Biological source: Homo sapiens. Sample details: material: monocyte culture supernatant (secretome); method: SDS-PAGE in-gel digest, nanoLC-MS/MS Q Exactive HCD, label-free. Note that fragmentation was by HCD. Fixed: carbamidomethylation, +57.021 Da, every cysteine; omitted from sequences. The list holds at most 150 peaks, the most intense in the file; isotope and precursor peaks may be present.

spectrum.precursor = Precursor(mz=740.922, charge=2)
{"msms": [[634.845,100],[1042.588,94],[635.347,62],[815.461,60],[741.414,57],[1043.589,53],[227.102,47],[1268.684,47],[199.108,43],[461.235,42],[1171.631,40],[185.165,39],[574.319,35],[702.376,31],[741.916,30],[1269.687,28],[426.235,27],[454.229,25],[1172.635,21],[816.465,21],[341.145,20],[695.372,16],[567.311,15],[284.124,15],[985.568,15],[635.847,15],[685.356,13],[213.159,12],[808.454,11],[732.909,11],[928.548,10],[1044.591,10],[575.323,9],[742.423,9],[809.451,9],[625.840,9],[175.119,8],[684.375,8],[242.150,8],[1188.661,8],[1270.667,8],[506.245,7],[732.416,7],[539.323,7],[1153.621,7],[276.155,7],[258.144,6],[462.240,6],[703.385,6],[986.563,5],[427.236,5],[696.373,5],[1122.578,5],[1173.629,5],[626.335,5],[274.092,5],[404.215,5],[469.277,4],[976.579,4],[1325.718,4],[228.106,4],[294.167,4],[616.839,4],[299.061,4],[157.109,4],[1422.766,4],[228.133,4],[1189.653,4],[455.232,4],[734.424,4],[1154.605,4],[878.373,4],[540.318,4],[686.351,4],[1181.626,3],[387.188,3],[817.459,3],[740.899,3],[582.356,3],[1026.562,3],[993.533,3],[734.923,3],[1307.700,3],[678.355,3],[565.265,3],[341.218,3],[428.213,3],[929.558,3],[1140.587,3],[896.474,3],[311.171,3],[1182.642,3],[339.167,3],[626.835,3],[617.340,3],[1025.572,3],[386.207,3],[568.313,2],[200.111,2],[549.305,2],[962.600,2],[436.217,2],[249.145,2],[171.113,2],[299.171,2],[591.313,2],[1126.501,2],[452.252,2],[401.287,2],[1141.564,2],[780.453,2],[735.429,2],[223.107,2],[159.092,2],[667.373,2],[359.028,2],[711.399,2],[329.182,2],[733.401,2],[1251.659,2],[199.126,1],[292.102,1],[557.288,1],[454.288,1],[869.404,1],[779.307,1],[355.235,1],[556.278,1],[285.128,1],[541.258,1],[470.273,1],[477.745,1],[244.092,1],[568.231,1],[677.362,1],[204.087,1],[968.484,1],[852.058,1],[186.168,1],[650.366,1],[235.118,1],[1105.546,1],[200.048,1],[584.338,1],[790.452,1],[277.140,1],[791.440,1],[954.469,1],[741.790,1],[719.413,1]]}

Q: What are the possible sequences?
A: IVPEGGILQIGQEK
Confidence: high
Other contenders: none close

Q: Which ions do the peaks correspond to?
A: 276.155 -> y2 +EK; 404.215 -> y3 +Q; 461.235 -> y4 +G; 574.319 -> y5 +I; 702.376 -> y6 +Q; 815.461 -> y7 +L; 928.548 -> y8 +I; 985.568 -> y9 +G; 1042.588 -> y10 +G; 1171.631 -> y11 +E; 1268.684 -> y12 +P; 634.845 -> y12(2+); 684.375 -> y13(2+) +V; 213.159 -> b2 +IV; 258.144 -> y2-H2O; 386.207 -> y3-H2O; 387.188 -> y3-NH3; 557.288 -> y5-NH3; 685.356 -> y6-NH3; 1153.621 -> y11-H2O; 1154.605 -> y11-NH3; 1251.659 -> y12-NH3; 625.840 -> y12-H2O(2+); 1188.661 -> b12-NH3; 185.165 -> a2; 171.113 -> internal-GI; 199.108 -> internal-PE-CO; 227.102 -> internal-PE; 228.133 -> internal-GGI; 242.150 -> internal-LQ; 244.092 -> internal-EGG; 284.124 -> internal-PEG; 299.171 -> internal-QIG; 341.145 -> internal-PEGG; 341.218 -> internal-GGIL; 355.235 -> internal-ILQ; 428.213 -> internal-IGQE; 454.229 -> internal-PEGGI; 567.311 -> internal-PEGGIL; 186.168 -> a2+i; 200.111 -> internal-PE-CO+i; 228.106 -> internal-PE+i; 285.128 -> internal-PEG+i; 455.232 -> internal-PEGGI+i; 462.240 -> y4+i; 568.313 -> internal-PEGGIL+i; 575.323 -> y5+i; 635.347 -> y12(2+)+i; 635.847 -> y12(2+)+2i; 703.385 -> y6+i; 816.465 -> y7+i; 929.558 -> y8+i; 986.563 -> y9+i; 1043.589 -> y10+i; 1044.591 -> y10+2i; 1172.635 -> y11+i; 1173.629 -> y11+2i; 1269.687 -> y12+i

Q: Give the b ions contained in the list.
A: b2.

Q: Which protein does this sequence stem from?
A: Pentraxin-related protein PTX3 (PTX3, P26022), residues 301 to 314.

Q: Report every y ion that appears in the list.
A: y2, y3, y4, y5, y6, y7, y8, y9, y10, y11, y12 and y13.

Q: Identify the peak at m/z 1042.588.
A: The ion at m/z 1042.588 is y10, corresponding to the last 10 residues (GGILQIGQEK), charge 1+.